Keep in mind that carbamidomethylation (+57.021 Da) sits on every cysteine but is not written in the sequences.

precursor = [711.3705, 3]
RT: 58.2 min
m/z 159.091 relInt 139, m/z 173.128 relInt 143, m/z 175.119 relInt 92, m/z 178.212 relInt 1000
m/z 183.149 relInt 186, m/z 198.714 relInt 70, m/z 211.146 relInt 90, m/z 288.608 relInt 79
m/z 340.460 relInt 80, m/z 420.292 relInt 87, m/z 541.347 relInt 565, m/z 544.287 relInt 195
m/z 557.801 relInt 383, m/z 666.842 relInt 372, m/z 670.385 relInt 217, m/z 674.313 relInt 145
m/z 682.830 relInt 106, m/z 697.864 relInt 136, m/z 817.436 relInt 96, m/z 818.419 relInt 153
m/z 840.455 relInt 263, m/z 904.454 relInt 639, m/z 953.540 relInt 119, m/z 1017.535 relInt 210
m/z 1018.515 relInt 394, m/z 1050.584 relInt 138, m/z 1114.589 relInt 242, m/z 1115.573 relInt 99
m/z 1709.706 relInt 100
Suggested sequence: VTFHNKGAYPLSM(ox)EPIGVR
P(correct): 90%
Lower-ranked matches: none found
Elemental formula: C96H150N26O27S
Calculated monoisotopic mass: 2131.0884 Da
Intensity explained: 57%
Backbone bonds with an ion: 7 of 18
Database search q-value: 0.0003
Measured neutral mass: 2131.090 Da
Ions assigned: y(1) (175.119), y(5) (541.347), y(6) (670.385), y(7) (817.436), y(8) (904.454), y(9) (1017.535), y(10) (1114.589), y(10)^2 (557.801), b(9) (1018.515), b(10) (1115.573), y(8)-CH4SO (840.455), y(9)-CH4SO (953.540), a(2) (173.128), internal PL-CO (183.149), internal PL (211.146)

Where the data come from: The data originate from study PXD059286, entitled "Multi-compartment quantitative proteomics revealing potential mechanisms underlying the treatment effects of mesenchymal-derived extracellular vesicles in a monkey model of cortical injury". The sample material stems from Macaca mulatta. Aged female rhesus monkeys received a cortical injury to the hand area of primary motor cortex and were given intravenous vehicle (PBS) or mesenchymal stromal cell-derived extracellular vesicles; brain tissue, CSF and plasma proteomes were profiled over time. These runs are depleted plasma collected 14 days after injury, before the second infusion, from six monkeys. Conditions of this sample: material: depleted plasma; health: cortical injury of primary motor cortex; time: 14 days after injury (before second infusion). Cleaved with trypsin. Instrument and fragmentation method: Orbitrap Fusion Lumos, HCD.